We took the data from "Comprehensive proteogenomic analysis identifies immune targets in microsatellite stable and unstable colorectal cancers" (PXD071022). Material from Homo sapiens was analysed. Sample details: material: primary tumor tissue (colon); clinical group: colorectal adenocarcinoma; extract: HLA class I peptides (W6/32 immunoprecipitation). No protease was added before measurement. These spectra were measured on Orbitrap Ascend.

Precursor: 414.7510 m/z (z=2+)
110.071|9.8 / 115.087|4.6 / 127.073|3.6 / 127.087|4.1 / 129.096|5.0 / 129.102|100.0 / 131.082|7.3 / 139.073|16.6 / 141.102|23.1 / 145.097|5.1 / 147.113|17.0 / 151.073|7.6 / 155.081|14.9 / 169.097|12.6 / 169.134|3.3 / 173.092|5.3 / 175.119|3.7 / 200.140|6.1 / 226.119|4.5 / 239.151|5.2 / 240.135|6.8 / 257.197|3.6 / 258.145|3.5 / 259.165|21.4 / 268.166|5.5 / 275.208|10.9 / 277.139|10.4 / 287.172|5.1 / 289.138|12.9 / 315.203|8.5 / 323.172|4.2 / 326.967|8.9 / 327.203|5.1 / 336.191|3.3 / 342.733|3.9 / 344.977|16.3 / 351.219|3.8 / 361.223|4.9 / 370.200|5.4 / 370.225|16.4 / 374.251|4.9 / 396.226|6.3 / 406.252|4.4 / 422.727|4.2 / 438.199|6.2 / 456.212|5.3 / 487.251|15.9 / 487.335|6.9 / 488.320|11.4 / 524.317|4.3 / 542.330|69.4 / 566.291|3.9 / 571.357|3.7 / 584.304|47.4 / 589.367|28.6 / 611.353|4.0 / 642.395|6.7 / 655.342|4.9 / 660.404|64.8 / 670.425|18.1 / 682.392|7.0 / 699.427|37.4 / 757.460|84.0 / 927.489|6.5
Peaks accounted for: 147.113 (y1) | 275.208 (y2) | 488.320 (y5) | 589.367 (y6) | 660.404 (y7) | 757.460 (y8) | 169.097 (b2) | 240.135 (b3) | 682.392 (b8) | 129.102 (y1-H2O) | 257.197 (y2-H2O) | 571.357 (y6-H2O) | 642.395 (y7-H2O) | 370.225 (y8-H2O++) | 323.172 (b4-H2O) | 141.102 (a2)
Leading candidate: APATGGVKK
Match probability: 99%
PTMs: none; Chemical formula: C36H65N11O11; Error: +1.1 ppm; Share of listed intensity explained: 46%; Cleavages seen: 6 of 8; Neutral mass: 827.487 Da